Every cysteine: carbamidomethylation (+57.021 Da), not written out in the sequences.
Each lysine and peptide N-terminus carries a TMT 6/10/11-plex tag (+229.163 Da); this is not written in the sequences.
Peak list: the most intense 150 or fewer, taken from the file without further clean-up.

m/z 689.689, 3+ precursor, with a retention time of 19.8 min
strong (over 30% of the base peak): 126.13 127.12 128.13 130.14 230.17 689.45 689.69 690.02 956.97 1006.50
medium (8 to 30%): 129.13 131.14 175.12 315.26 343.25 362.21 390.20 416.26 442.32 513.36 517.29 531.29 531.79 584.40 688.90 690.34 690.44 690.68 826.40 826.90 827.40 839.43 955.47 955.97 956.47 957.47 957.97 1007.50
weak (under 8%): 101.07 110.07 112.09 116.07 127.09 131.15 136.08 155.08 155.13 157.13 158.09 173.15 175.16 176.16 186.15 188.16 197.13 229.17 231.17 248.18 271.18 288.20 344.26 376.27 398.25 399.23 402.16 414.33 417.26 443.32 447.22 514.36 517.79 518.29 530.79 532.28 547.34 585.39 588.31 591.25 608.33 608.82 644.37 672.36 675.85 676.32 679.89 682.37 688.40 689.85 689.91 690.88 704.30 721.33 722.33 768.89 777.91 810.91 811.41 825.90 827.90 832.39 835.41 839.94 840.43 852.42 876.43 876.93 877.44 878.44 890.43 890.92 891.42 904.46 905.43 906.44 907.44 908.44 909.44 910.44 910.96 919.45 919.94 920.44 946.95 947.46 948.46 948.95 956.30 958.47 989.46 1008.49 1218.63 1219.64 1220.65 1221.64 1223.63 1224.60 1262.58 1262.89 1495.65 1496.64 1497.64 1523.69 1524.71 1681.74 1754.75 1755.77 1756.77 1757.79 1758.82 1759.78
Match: CGPCKPGYTGDQIR, probability 0.99
Formula: C82[13C]8H145N23[15N]2O26S2; Monoisotopic mass: 2066.0443 Da; Bond coverage: 11 of 13; Observed mass: 2066.045 Da
Assigned peaks: 101.07 Q immonium | 112.09 R-NH3 immonium | 126.13 tag reporter | 127.12 tag reporter | 128.13 tag reporter | 129.13 tag reporter | 130.14 tag reporter | 131.14 tag reporter | 131.15 tag reporter | 136.08 Y immonium | 158.09 y1-NH3 | 175.12 y1 | 230.17 cleaved tag | 231.17 cleaved tag 13C | 271.18 y2-NH3 | 288.20 y2 | 362.21 a1 | 390.20 b1 | 398.25 y3-H2O | 399.23 y3-NH3 | 402.16 int. TGDQ | 416.26 y3 | 417.26 y3 13C | 447.22 b2 | 531.29 y4 | 532.28 y4 13C | 588.31 y5 | 608.33 b7 2+ | 608.82 b7 2+ 13C | 689.69 p 3+ | 690.02 p 3+ 13C | 704.30 b4 | 768.89 b10 2+ | 810.91 y12 2+ | 811.41 y12 2+ 13C | 826.40 b11 2+ | 826.90 b11 2+ 13C | 827.40 b11 2+ 13C2 | 827.90 b11 2+ 13C3 | 839.43 y13 2+ | 839.94 y13 2+ 13C | 852.42 y7 | 890.43 b12 2+ | 909.44 y8 | 910.44 y8 13C | 989.46 y9-NH3 | 1006.50 y9 | 1007.50 y9 13C

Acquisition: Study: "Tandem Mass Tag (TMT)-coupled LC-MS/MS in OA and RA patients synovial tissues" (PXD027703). Sample origin: Homo sapiens. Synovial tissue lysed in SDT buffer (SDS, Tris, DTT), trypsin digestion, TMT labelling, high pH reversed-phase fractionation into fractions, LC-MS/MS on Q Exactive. Recorded for this sample: run type: fraction series; material: synovial tissue; mixed groups: rheumatoid arthritis pools and osteoarthritis pools; extract: high pH reversed-phase peptide fraction. Digestion of the proteins employed trypsin. Spectra from Q Exactive, fragmentation method HCD.